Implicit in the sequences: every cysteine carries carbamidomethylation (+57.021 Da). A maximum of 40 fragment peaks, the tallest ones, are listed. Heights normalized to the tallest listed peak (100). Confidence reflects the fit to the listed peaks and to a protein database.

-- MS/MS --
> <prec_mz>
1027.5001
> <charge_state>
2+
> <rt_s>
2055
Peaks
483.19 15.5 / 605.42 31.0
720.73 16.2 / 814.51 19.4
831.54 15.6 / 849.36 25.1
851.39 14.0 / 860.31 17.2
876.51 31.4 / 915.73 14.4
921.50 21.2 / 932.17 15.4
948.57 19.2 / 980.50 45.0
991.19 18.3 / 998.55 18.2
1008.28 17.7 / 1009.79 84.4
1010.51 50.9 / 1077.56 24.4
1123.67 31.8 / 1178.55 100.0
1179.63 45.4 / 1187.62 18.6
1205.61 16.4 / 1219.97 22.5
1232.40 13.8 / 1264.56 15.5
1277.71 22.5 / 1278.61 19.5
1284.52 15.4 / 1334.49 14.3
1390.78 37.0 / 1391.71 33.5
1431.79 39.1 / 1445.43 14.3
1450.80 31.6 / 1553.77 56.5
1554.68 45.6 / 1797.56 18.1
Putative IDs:
* EKGADYLVTEVEN(deam)GGSLGSK, very likely, 85%
* other, long shot, 15%
Formula: C87H140N22O35 | Theoretical neutral mass: 2052.9851 Da | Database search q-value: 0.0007 | Observed mass: 2052.986 Da
Peak labels: b5-H2O (483.19), y7 (605.42), y9 (849.36), b8 (876.51), y10 (948.57), y11 (1077.56), y12 (1178.55), y12 13C (1179.63), b11-H2O (1187.62), b11 (1205.61), y13 (1277.71), y13 13C (1278.61), y14 (1390.78), y14 13C (1391.71), b13-H2O (1431.79), y15 (1553.77), y15 13C (1554.68)

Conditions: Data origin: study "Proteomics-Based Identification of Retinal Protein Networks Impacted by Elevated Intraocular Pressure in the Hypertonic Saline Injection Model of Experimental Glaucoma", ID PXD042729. The sample comes from Rattus norvegicus. Sample details: strain: Brown Norway; material: retina; health: ocular hypertension; treatment: hypertonic saline episcleral vein injection; time: 3 weeks after ocular hypertension. The protease here was trypsin. Acquired on LTQ Orbitrap Velos. Low-resolution MS/MS; allow 0.5 m/z on fragment masses.